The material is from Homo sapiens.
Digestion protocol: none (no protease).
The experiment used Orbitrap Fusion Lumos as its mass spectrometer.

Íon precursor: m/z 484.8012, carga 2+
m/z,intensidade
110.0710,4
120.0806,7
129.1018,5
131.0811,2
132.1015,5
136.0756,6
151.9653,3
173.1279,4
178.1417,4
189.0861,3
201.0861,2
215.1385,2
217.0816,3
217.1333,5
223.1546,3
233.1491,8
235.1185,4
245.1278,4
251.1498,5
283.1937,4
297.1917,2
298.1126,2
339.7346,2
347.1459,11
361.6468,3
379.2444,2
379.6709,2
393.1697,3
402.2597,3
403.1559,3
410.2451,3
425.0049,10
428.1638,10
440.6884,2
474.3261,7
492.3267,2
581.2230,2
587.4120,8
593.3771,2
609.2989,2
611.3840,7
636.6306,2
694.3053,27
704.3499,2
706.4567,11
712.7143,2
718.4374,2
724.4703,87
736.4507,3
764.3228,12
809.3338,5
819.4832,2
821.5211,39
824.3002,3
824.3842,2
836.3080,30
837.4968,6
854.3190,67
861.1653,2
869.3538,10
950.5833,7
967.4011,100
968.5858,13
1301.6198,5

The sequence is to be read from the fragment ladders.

The precursor at m/z 484.8012, charge 2+, has a neutral mass of 967.588 Da.

y series | from C-terminus | start H2O + H+ (19.018):
y1 132.1015: +113.0837 = L/I
y2 233.1491: +101.0476 = T
y4 474.3261: +241.1770 = a gap, perhaps K + L/I
y5 587.4120: +113.0859 = L/I
y6 724.4703: +137.0583 = H
y7 821.5211: +97.0508 = P
Last y ion to MH+: 147.07 = F

The b series is read from the N-terminus and starts from a proton (1.007):
b2 245.1278: +244.1205 = a gap, perhaps F + P, or L/I + M
b? 736.4507: +491.3229 = residues left unassigned
b? 837.4968: +101.0461 = T
Step from the last b ion to MH+ less water: 113.09 = L/I

Result: FPHL{241.1770}TL, incomplete where a mass is shown. Mass does not tell L from I, so L stands for either.

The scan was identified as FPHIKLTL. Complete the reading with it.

Gap 241.1770 -> KL (241.179)
Whole peptide: calculated 967.585 Da, measured 967.588.

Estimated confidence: 99%
Fragment matches: 132.10 -> y1, 233.15 -> y2, 474.33 -> y4, 587.41 -> y5, 724.47 -> y6, 821.52 -> y7, 245.13 -> b2, 736.45 -> b6, 837.50 -> b7, 215.14 -> y2-H2O, 706.46 -> y6-H2O, 402.26 -> y7-H2O²⁺, 718.44 -> b6-H2O, 819.48 -> b7-H2O, 410.25 -> b7-H2O²⁺, 217.13 -> a2, 968.59 -> precursor, 379.24 -> int HIK, 492.33 -> int HIKL, 110.07 -> immonium H, 120.08 -> immonium F